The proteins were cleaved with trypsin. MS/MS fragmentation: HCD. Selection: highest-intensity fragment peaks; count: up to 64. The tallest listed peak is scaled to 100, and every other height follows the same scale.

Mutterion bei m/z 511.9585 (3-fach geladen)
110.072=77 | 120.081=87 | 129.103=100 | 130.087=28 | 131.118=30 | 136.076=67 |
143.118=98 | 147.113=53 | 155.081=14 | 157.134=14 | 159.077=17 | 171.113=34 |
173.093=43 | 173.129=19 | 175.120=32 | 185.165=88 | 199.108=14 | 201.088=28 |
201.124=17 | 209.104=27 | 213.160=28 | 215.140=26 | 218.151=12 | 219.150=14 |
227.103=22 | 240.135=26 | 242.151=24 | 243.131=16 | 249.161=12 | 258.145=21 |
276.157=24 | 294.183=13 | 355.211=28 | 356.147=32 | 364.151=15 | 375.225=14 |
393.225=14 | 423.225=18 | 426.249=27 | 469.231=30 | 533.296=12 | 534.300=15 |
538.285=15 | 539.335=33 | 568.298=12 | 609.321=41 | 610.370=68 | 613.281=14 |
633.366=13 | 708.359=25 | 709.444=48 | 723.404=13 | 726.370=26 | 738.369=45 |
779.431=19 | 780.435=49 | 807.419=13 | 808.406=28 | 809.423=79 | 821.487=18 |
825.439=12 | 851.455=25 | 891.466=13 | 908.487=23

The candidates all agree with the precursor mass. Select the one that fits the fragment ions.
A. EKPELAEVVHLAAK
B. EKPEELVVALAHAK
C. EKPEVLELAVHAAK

B, which is EKPEELVVALAHAK. b and y ions matched: 4 for A, 11 for B and 6 for C.

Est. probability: 99%
Assigned peaks: y1 (147.113); y2 (218.151); y3 (355.211); y4 (426.249); y5 (539.335); y6 (610.370); y7 (709.444); b2 (258.145); b5 (613.281); b6 (726.370); b7 (825.439); y1-18 (129.103); y1-17 (130.087); y2-17 (201.124); b2-18 (240.135); b6-18 (708.359); b7-17 (808.406); int. PEE (356.147); int. ALAH (393.225); int. PEEL (469.231); int. PEELV (568.298); immonium H (110.072)